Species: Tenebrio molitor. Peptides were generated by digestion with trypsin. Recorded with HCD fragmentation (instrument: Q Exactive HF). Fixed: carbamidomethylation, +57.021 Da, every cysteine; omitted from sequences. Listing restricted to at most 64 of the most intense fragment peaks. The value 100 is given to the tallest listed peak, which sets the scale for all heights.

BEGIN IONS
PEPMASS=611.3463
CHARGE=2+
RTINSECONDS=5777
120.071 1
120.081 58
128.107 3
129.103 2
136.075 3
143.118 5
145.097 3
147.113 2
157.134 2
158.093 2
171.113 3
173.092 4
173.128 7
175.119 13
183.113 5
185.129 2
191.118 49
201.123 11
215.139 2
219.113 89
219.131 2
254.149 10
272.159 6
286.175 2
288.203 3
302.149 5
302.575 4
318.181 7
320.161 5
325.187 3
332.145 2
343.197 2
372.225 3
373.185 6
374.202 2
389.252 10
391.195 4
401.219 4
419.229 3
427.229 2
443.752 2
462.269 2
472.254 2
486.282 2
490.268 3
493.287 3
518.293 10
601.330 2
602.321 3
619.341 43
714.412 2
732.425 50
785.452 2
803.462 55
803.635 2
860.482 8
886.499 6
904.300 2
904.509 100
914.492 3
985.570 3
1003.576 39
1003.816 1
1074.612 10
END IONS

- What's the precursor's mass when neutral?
  Taking the proton mass 1.00728 off the m/z and then multiplying by 2 gives 1220.678 Da.

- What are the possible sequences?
  FAVTALTETLR
Reliability: almost certain

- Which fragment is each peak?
  175.119 y1; 288.203 y2; 389.252 y3; 518.293 y4; 619.341 y5; 732.425 y6; 803.462 y7; 904.509 y8; 1003.576 y9; 1074.612 y10; 219.113 b2; 318.181 b3; 419.229 b4; 490.268 b5; 158.093 y1-NH3; 372.225 y3-NH3; 601.330 y5-H2O; 714.412 y6-H2O; 785.452 y7-H2O; 886.499 y8-H2O; 443.752 y8-H2O++; 985.570 y9-H2O; 493.287 y9-H2O++; 401.219 b4-H2O; 472.254 b5-H2O; 191.118 a2; 462.269 a5; 143.118 internal-AV-CO; 145.097 internal-TA-CO; 157.134 internal-AL-CO; 171.113 internal-AV; 173.092 internal-TA; 173.128 internal-VT-CO; 183.113 internal-VT-H2O; 185.129 internal-AL; 201.123 internal-VT; 215.139 internal-LT; 254.149 internal-AVT-H2O; 272.159 internal-AVT; 286.175 internal-TAL; 332.145 internal-TET; 343.197 internal-AVTA; 120.081 F immonium

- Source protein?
  Uncharacterized protein (GEV33_008997, A0A8J6HFJ2), residues 1560 to 1570 (not unique: other genes encoding it, 7).